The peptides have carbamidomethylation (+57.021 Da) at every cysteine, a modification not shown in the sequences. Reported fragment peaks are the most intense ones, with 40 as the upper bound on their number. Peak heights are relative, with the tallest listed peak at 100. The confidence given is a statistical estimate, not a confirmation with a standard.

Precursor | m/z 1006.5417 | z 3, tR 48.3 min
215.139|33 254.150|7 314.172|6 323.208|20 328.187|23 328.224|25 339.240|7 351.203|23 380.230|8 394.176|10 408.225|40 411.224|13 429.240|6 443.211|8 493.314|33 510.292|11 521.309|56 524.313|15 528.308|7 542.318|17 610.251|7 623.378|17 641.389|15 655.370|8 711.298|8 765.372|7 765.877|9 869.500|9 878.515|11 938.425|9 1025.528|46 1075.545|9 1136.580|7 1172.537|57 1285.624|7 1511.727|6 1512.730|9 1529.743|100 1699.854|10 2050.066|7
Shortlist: {"TIIVDVLDVPGPVGIPFLPHNLTTDSCK": "secure"}
Modified residues: only the fixed ones; Share of listed intensity explained: 80%; Bonds covered: 14 of 27
Assignments:
  394.176 y(3)
  610.251 y(5)
  711.298 y(6)
  938.425 y(8)
  1172.537 y(10)
  1285.624 y(11)
  1529.743 y(13)
  765.372 y(13)^2+
  1699.854 y(15)
  1025.528 y(19)^2+
  215.139 b(2)
  328.224 b(3)
  542.318 b(5)
  641.389 b(6)
  869.500 b(8)
  1511.727 y(13)-18
  1512.730 y(13)-17
  524.313 b(5)-18
  623.378 b(6)-18
  254.150 internal VPG
  314.172 internal VDV
  328.187 internal IVD
  351.203 internal VPGP
  408.225 internal PGPVG
  443.211 internal DVLD
  521.309 internal PGPVGI
  765.877 y(13)^2+ iso1

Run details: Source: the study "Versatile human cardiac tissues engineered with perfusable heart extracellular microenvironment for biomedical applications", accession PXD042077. Source species: Sus scrofa domesticus. Recorded for this sample: material: decellularized heart extracellular matrix hydrogel. Proteolysis was carried out with trypsin. Fragmentation was carried out by HCD, with Q Exactive HF as the instrument.